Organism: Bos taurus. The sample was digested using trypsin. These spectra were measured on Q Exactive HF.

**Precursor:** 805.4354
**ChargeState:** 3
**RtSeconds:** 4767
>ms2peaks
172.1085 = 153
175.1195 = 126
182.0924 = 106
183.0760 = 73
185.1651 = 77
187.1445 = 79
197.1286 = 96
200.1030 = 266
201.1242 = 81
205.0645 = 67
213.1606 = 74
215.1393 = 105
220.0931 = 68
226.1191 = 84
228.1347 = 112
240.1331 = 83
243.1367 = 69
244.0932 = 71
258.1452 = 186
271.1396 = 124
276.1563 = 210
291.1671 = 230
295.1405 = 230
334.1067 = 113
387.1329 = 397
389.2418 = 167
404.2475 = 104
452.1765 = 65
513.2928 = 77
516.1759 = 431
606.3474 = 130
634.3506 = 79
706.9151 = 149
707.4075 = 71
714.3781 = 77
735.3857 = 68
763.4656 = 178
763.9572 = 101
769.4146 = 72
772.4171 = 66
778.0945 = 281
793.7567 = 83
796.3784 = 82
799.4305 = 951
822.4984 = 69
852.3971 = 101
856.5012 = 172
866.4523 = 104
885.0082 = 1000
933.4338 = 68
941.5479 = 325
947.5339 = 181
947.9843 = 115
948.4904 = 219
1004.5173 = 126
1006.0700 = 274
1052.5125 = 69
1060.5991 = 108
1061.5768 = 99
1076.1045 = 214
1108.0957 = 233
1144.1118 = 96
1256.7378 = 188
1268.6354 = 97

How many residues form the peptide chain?
Length: 21 residues.

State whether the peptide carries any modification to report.
Yes, modified as follows: oxidation on M4.

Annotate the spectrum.
m/z 276.1563: y2 +EK
m/z 389.2418: y3 +L
m/z 947.5339: y8
m/z 1060.5991: y9 +I
m/z 1256.7378: y11 +PV
m/z 706.9151: y12^2+ +R
m/z 763.4656: y13^2+ +L
m/z 856.5012: y14^2+ +W
m/z 885.0082: y15^2+ +G
m/z 941.5479: y16^2+ +I
m/z 1006.0700: y17^2+ +E
m/z 1108.0957: y19^2+ +GM(ox)
m/z 200.1030: b2 +QA
m/z 258.1452: y2-H2O
m/z 1076.1045: y19-CH4SO^2+
m/z 182.0924: b2-H2O
m/z 183.0760: b2-NH3
m/z 387.1329: b4-NH3
m/z 516.1759: b5-NH3
m/z 866.4523: b16-H2O^2+
m/z 947.9843: b17-H2O^2+
m/z 948.4904: b17-NH3^2+
m/z 1004.5173: b18-H2O^2+
m/z 1061.5768: b19-NH3^2+
m/z 172.1085: a2
m/z 799.4305: precursor-H2O^3+
m/z 185.1651: internal VI-CO
m/z 197.1286: internal PV
m/z 205.0645: internal GM(ox)
m/z 213.1606: internal VI
m/z 226.1191: internal PQ
m/z 334.1067: internal GM(ox)E
m/z 513.2928: internal GWLR

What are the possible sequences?
1) QAGM(ox)EIGWLRPVIGPQYLLEK (99%)

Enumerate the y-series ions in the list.
y2, y3, y8, y9, y11, y12, y13, y14, y15, y16, y17 and y19.

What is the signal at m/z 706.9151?
Assignment for m/z 706.9151: y12^2+, i.e. the last 12 residues (RPVIGPQYLLEK), charge 2+.

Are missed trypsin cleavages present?
No.

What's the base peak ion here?
m/z: 885.0082 | Ion: y15^2+ | Description: the last 15 residues (GWLRPVIGPQYLLEK), charge 2+